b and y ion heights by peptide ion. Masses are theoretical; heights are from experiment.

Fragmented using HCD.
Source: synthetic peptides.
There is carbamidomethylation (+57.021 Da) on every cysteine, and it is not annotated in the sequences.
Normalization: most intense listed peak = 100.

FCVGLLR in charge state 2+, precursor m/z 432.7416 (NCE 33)
175.119 80 y1
288.203 7 y2
308.106 22 b2
458.309 75 y4
557.377 100 y5
717.408 50 y6

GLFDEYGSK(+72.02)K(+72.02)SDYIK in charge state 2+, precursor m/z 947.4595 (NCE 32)
147.113 42 y1
171.113 36 b2
260.197 21 y2
318.181 11 b3
423.260 20 y3
433.208 11 b4
513.279 2 y7++
535.245 5 b9++
538.287 14 y4
556.795 4 y8++
562.251 9 b5
585.306 4 y9++
625.319 48 y5
666.838 2 y10++
725.314 2 b6
782.336 5 b7
825.435 41 y6
869.368 5 b8
918.949 1 y14++
1025.551 9 y7
1112.583 34 y8
1169.605 100 y9
1269.600 1 b10
1332.668 51 y10
1461.711 13 y11
1576.738 13 y12
1723.806 2 y13

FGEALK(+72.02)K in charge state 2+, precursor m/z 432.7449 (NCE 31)
147.113 20 y1
205.097 54 b2
266.179 1 y4++
334.140 15 b3
347.229 37 y2
405.177 3 b4
460.313 22 y3
518.261 6 b5
531.350 41 y4
660.393 36 y5
717.414 100 y6
718.377 1 b6

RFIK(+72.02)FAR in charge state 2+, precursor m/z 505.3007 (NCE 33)
175.119 100 y1
246.156 6 y2
309.192 22 b4++
393.224 8 y3
417.261 17 b3
593.341 19 y4
617.377 38 b4
706.425 41 y5
764.445 39 b5
835.482 43 b6
853.493 91 y6

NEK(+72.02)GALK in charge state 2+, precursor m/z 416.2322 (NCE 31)
147.113 71 y1
244.093 20 b2
260.197 31 y2
286.637 1 b5++
294.689 9 y5++
331.234 11 y3
359.211 6 y6++
388.255 86 y4
444.209 14 b3
501.230 3 b4
572.267 7 b5
588.372 100 y5
685.352 2 b6
717.414 25 y6

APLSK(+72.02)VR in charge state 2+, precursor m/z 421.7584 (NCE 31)
169.097 35 b2
175.119 17 y1
274.187 5 y2
281.171 1 y4++
282.181 4 b3
337.713 4 y5++
369.213 1 b4
386.240 100 y6++
474.303 9 y3
561.336 79 y4
569.329 1 b5
668.398 1 b6
674.420 75 y5
771.472 13 y6

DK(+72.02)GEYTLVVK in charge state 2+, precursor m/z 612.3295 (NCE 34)
147.113 22 y1
246.181 22 y2
316.150 28 b2
345.250 20 y3
373.172 17 b3
458.334 13 y4
502.214 5 b4
554.816 4 y9++
559.381 11 y5
665.278 3 b5
722.445 21 y6
766.325 3 b6
851.487 13 y7
879.409 1 b7
908.509 100 y8

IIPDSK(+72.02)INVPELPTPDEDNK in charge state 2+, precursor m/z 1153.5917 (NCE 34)
147.113 14 y1
227.175 14 b2
261.156 34 y2
376.183 8 y3
505.225 9 y4
717.305 69 y6
726.403 7 b6
915.405 77 y8
1028.490 17 y9
1254.585 100 y11
1467.696 9 y13